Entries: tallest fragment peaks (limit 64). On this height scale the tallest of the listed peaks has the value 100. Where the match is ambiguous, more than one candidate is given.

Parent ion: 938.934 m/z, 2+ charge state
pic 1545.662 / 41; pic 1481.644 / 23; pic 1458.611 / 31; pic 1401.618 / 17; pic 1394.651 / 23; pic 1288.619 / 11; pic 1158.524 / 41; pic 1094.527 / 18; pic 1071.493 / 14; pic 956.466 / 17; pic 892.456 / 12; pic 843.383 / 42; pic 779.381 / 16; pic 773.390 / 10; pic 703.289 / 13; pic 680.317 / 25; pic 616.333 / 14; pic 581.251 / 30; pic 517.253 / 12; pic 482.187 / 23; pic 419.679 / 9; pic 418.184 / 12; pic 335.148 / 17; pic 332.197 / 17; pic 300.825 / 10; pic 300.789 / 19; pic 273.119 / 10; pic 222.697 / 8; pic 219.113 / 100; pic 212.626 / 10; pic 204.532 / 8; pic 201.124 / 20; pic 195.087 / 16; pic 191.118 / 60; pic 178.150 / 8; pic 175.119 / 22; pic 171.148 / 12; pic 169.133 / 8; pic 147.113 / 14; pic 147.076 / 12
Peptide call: AFISGGGESDIYVVM[Oxidation]C[Carbamidomethyl]R, very strong
Mods: oxidation on M15 and carbamidomethylation on C16 | Theoretical neutral mass: 1875.8495 Da | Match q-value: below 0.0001 | Residues the ladder does not order: A1-F2, S4-G5, G6-E8
Ion assignments:
pic 1545.662 / 41 = y14; pic 1481.644 / 23 = unassigned; pic 1458.611 / 31 = unassigned; pic 1401.618 / 17 = y12; pic 1394.651 / 23 = unassigned; pic 1288.619 / 11 = unassigned; pic 1158.524 / 41 = y9; pic 1094.527 / 18 = y9-CH4SO; pic 1071.493 / 14 = y8; pic 956.466 / 17 = y7; pic 892.456 / 12 = unassigned; pic 843.383 / 42 = y6; pic 779.381 / 16 = y6-CH4SO; pic 773.390 / 10 = unassigned; pic 703.289 / 13 = unassigned; pic 680.317 / 25 = y5; pic 616.333 / 14 = unassigned; pic 581.251 / 30 = y4; pic 517.253 / 12 = y4-CH4SO; pic 482.187 / 23 = y3; pic 419.679 / 9 = unassigned; pic 418.184 / 12 = y3-CH4SO; pic 335.148 / 17 = y2; pic 332.197 / 17 = b3; pic 300.825 / 10 = unassigned; pic 300.789 / 19 = unassigned; pic 273.119 / 10 = unassigned; pic 222.697 / 8 = unassigned; pic 219.113 / 100 = b2; pic 212.626 / 10 = unassigned; pic 204.532 / 8 = unassigned; pic 201.124 / 20 = internal IS; pic 195.087 / 16 = unassigned; pic 191.118 / 60 = a2; pic 178.150 / 8 = unassigned; pic 175.119 / 22 = y1; pic 171.148 / 12 = unassigned; pic 169.133 / 8 = unassigned; pic 147.113 / 14 = unassigned; pic 147.076 / 12 = unassigned

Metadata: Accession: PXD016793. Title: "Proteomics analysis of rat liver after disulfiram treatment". The material is from Rattus norvegicus. The sample: strain: Sprague-Dawley; material: liver; treatment: disulfiram; dose: 100 mg/kg body weight; medium: standard diet; time: 12 weeks. Proteolytic enzyme: trypsin. Setup: Q Exactive, HCD.